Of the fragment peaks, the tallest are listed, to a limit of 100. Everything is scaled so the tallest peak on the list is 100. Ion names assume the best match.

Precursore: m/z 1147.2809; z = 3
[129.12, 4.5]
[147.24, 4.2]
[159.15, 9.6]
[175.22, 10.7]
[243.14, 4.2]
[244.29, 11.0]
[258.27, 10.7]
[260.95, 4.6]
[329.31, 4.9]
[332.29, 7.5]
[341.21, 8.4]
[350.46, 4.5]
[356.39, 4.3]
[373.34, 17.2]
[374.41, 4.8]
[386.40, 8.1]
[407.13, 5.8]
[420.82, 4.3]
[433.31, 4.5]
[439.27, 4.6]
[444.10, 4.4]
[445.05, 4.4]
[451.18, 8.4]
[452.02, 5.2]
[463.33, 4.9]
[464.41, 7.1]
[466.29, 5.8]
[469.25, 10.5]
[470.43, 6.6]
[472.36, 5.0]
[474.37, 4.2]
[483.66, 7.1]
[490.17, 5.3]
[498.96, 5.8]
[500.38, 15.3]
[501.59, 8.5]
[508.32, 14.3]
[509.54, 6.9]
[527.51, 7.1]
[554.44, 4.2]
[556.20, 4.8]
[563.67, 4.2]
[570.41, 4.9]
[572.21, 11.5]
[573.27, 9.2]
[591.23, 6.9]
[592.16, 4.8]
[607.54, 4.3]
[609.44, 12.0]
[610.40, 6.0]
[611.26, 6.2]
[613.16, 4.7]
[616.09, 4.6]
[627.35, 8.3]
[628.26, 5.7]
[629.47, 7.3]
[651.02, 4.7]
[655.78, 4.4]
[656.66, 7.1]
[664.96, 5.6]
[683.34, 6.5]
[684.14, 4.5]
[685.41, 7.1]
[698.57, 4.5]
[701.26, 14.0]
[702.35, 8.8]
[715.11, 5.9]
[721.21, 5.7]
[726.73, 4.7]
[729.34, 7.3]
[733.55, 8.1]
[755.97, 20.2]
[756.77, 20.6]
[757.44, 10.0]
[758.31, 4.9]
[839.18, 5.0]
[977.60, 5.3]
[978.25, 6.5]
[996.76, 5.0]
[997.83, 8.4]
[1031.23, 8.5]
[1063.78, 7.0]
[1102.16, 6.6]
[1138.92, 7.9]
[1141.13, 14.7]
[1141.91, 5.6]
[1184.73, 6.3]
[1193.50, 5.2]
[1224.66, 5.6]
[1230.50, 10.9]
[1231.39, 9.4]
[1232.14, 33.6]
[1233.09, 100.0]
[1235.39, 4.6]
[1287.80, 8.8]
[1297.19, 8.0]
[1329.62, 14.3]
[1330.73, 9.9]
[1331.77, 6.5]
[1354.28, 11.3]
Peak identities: 175.22 = y1; 500.38 = y4; 755.97 = y14++; 757.44 = y21+++; 1232.14 = y23++; 451.18 = b4; 508.32 = b5; 733.55 = b8; 433.31 = b4-H2O; 1141.13 = prec-H2O+++
Top hit: YSVTGPGADQPPTGIFIINPISGQLSVTKPLDR isolated at M+1 (confidence 0.70) / YSVTGPGADQ(deam)PPTGIFIINPISGQLSVTKPLDR (confidence 0.15)
Deamidation and a 13C precursor both add about 1 Da.
Source protein: Cadherin-2 (Cdh2, P15116)
Position in protein: 195-227
Organism: Mus musculus

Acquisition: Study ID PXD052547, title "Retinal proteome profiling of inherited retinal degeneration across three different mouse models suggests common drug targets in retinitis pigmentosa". The sample comes from Mus musculus. Conditions of this sample: material: retina; genotype: RhoP23H/WT heterozygous; health: retinitis pigmentosa model (autosomal dominant). The proteins underwent trypsin digestion. The instrument was Orbitrap Fusion Lumos, and the fragmentation method was HCD. Fragment tolerance: 0.5 m/z.